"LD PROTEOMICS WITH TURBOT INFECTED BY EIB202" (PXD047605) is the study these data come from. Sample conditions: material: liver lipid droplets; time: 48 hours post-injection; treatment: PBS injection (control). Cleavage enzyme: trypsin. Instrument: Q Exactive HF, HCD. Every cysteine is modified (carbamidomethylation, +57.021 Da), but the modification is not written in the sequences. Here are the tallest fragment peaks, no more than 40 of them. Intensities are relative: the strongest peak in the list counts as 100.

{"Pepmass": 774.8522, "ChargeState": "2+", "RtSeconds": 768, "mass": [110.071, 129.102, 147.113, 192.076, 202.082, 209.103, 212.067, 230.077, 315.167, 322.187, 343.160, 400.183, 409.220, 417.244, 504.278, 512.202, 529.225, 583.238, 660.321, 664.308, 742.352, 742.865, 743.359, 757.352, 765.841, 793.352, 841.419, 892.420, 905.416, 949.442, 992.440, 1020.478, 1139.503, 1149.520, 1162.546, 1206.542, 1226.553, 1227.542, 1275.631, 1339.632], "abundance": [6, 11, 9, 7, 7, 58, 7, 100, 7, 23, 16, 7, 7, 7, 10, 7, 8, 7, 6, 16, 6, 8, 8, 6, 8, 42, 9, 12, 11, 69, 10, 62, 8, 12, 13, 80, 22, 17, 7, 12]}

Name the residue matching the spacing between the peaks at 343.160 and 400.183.
A difference of 57.023 is observed; it matches glycine (G), residue mass 57.021.

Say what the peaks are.
147.113 = y1 +K | 417.244 = y4 +GNV | 504.278 = y5 +S | 664.308 = y6 +C | 793.352 = y7 +E | 892.420 = y8 +V | 949.442 = y9 +G | 1020.478 = y10 +A | 1149.520 = y11 +E | 1206.542 = y12 +G | 660.321 = y13++ +I | 230.077 = b2 +DN | 343.160 = b3 +I | 400.183 = b4 +G | 529.225 = b5 +E | 129.102 = y1-H2O | 212.067 = b2-H2O | 512.202 = b5-NH3 | 583.238 = b6-NH3 | 202.082 = a2 | 315.167 = a3 | 765.841 = parent-H2O++

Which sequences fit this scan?
DNIGEAGVECSGNVK
Confidence in the match: almost certain, 99%

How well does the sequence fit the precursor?
We calculate m/z 774.8516, so the error is +0.8 ppm.

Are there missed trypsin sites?
No.

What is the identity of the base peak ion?
Assignment for m/z 230.077: b2, i.e. the first 2 residues (DN), charge 1+.

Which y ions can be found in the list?
y1, y4, y5, y6, y7, y8, y9, y10, y11, y12 and y13.